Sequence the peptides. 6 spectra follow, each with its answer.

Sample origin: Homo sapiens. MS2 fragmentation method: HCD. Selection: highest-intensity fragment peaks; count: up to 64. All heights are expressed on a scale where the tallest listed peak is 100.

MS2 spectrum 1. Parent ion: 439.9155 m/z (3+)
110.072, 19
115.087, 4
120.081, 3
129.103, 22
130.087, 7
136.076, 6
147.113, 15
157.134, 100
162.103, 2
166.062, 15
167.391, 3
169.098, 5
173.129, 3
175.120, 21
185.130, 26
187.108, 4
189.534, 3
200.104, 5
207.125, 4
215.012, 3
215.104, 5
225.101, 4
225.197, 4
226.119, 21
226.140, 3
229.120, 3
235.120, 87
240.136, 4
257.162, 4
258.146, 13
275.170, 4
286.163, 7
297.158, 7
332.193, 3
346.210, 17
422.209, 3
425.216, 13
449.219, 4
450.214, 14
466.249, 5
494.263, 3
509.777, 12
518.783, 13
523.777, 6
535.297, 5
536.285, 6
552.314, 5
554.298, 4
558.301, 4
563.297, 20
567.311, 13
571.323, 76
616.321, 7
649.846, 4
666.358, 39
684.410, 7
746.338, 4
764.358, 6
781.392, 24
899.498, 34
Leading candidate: ALPHSQLPQAQK
How sure: 99%
Precursor neutral mass: 1316.725 Da; Order not fixed by the main ion series: A1-L2, S5-Q6, P8-Q9
Interpreted peaks: 110.072 (imm H), 129.103 (y1-H2O), 130.087 (y1-NH3), 147.113 (y1), 157.134 (a2), 185.130 (b2), 200.104 (int(QA)), 207.125 (int(PH-CO)), 225.101 (int(HS)), 226.119 (int(PQ)), 235.120 (int(PH)), 257.162 (y2-H2O), 258.146 (y2-NH3), 275.170 (y2), 286.163 (y5++), 297.158 (int(PQA)), 346.210 (y3), 425.216 (int(PQAQ)), 450.214 (int(PHSQ)), 509.777 (y9-H2O++), 518.783 (y9++), 554.298 (y5-NH3), 558.301 (y10-H2O++), 563.297 (int(PHSQL)), 567.311 (y10++), 571.323 (y5), 616.321 (b6-H2O), 684.410 (y6), 899.498 (y8)

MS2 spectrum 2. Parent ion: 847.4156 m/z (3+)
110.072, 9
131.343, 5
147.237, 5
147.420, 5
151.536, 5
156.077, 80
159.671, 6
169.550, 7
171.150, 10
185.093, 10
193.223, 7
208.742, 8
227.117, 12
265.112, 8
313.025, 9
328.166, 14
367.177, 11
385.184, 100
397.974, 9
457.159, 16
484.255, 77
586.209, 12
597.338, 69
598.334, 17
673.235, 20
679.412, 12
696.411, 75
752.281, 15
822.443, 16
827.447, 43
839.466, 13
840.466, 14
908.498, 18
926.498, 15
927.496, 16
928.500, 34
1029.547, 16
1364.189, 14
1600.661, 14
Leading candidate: VVDNGLQLSPEDDETTMVLVGTAH
How sure: 99%
Precursor neutral mass: 2539.225 Da; Order not fixed by the main ion series: V1-L8, P10-E14
Interpreted peaks: 110.072 (imm H), 156.077 (y1), 171.150 (a2), 185.093 (int(SP)), 227.117 (y2), 328.166 (y3), 367.177 (y4-H2O), 385.184 (y4), 457.159 (int(PEDD)), 484.255 (y5), 597.338 (y6), 696.411 (y7), 822.443 (b8-NH3), 827.447 (y8), 839.466 (b8), 840.466 (b8 13C), 908.498 (b9-H2O), 926.498 (b9), 927.496 (b9 13C), 928.500 (y9), 1029.547 (y10)

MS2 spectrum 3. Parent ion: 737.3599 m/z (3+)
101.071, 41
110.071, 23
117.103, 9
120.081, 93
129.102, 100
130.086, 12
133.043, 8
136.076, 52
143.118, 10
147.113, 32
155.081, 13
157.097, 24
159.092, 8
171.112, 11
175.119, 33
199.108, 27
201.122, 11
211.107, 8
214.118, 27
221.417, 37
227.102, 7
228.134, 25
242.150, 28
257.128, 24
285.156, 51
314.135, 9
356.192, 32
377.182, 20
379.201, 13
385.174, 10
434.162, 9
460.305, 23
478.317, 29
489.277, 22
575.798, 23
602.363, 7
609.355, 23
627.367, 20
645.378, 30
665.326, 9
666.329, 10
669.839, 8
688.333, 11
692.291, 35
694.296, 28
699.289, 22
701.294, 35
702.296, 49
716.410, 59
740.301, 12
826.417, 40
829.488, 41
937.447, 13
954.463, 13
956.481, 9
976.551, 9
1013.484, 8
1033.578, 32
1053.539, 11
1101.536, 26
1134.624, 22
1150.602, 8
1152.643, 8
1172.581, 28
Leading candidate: VQGDYEPTDATGFININSLR
How sure: 99%
Precursor neutral mass: 2209.058 Da; Order not fixed by the main ion series: V1-Q2, D4-E6, P7-A10, N17-L19
Interpreted peaks: 101.071 (imm Q), 120.081 (imm F), 136.076 (imm Y), 175.119 (y1), 211.107 (b2-NH3), 228.134 (b2), 285.156 (b3), 314.135 (int(PTD)), 377.182 (int(ATGF)), 385.174 (int(PTDA)), 489.277 (y4), 602.363 (y5), 692.291 (b6), 716.410 (y6), 829.488 (y7), 954.463 (y17-H2O++), 976.551 (y8), 1033.578 (y9), 1134.624 (y10)

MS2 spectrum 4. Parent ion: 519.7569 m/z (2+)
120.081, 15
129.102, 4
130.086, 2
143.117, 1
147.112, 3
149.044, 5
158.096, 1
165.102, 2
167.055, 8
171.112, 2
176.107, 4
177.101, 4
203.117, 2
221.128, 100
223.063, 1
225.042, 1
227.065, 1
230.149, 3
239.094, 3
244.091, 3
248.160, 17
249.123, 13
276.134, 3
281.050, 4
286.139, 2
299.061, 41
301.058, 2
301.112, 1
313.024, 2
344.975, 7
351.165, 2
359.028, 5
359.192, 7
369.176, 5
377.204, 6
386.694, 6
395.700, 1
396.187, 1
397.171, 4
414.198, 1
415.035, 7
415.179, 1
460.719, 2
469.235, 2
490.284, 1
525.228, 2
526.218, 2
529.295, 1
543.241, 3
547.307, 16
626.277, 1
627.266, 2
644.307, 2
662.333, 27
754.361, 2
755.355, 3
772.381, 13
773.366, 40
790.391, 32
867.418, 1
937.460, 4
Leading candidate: TFQDGLETK
How sure: 99%
Precursor neutral mass: 1037.499 Da; Order not fixed by the main ion series: none
Interpreted peaks: 120.081 (imm F), 129.102 (y1-H2O), 130.086 (y1-NH3), 143.117 (int(GL-CO)), 147.112 (y1), 171.112 (int(GL)), 221.128 (a2), 230.149 (y2-H2O), 244.091 (int(QD)), 248.160 (y2), 249.123 (b2), 276.134 (int(FQ)), 286.139 (int(DGL)), 301.112 (int(QDG)), 359.192 (y3-H2O), 377.204 (y3), 386.694 (y7-H2O++), 395.700 (y7++), 414.198 (int(QDGL)), 415.179 (int(DGLE)), 460.719 (y8-NH3++), 469.235 (y8++), 490.284 (y4), 529.295 (y5-H2O), 547.307 (y5), 644.307 (b6-H2O), 662.333 (y6), 772.381 (y7-H2O), 773.366 (y7-NH3), 790.391 (y7), 937.460 (y8)

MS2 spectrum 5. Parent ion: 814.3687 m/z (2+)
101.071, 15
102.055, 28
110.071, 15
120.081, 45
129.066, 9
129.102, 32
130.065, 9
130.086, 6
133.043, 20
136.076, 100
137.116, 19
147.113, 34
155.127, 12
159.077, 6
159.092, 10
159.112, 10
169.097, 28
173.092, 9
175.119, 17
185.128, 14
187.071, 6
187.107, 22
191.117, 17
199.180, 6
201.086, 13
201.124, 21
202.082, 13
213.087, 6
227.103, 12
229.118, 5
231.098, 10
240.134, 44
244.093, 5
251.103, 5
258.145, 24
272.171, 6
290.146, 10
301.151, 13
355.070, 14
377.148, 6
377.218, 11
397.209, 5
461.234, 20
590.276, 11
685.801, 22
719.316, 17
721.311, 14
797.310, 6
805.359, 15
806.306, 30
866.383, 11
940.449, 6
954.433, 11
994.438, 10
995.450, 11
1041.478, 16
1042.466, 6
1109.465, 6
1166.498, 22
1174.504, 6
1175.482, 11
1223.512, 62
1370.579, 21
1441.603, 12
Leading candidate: VSAFGGDQFEEGQEK
How sure: 99%
Precursor neutral mass: 1626.723 Da; Order not fixed by the main ion series: V1-S2, G12-E14
Interpreted peaks: 101.071 (imm Q), 102.055 (imm E), 120.081 (imm F), 129.102 (y1-H2O), 130.086 (y1-NH3), 147.113 (y1), 159.077 (int(SA)), 159.112 (a2), 169.097 (b2-H2O), 187.071 (int(EG)), 187.107 (b2), 240.134 (b3-H2O), 244.093 (int(DQ)), 258.145 (b3), 461.234 (y4), 590.276 (y5), 685.801 (y12++), 719.316 (y6), 721.311 (y13++), 805.359 (precursor-H2O++), 866.383 (y7), 994.438 (y8), 1109.465 (y9), 1166.498 (y10), 1223.512 (y11), 1370.579 (y12), 1441.603 (y13)

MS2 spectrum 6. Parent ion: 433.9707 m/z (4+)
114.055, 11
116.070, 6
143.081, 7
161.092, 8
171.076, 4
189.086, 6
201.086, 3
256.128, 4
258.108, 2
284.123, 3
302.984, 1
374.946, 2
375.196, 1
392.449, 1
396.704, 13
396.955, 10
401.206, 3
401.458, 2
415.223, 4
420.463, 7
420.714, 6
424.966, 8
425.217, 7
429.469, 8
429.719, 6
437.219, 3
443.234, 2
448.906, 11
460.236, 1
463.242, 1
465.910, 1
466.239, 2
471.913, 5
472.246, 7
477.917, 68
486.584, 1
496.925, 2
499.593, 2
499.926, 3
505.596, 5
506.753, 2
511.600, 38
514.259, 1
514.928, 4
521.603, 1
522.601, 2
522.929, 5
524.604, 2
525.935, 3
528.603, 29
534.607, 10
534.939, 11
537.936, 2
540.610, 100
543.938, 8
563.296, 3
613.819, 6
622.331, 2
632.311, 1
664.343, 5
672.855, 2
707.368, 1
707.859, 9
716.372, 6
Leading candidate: [+42.0106]-ASTSTTIRSHSSSRRG
How sure: 90%
Precursor neutral mass: 1731.854 Da; Order not fixed by the main ion series: T6-R8, S9-G16
Interpreted peaks: 114.055 (b1), 161.092 (int(ST-CO)), 171.076 (int(ST-H2O)), 189.086 (int(ST)), 201.086 (b2), 284.123 (b3-H2O), 415.223 (y11+++), 429.469 (precursor-H2O++++), 429.719 (precursor-NH3++++), 437.219 (y8++), 448.906 (y12+++), 477.917 (y13+++), 506.753 (y9-NH3++), 511.600 (y14+++), 540.610 (y15+++), 563.296 (y10-NH3++), 613.819 (y11-NH3++), 622.331 (y11++), 632.311 (y6-NH3), 664.343 (y12-NH3++), 672.855 (y12++), 707.368 (y13-H2O++), 707.859 (y13-NH3++), 716.372 (y13++)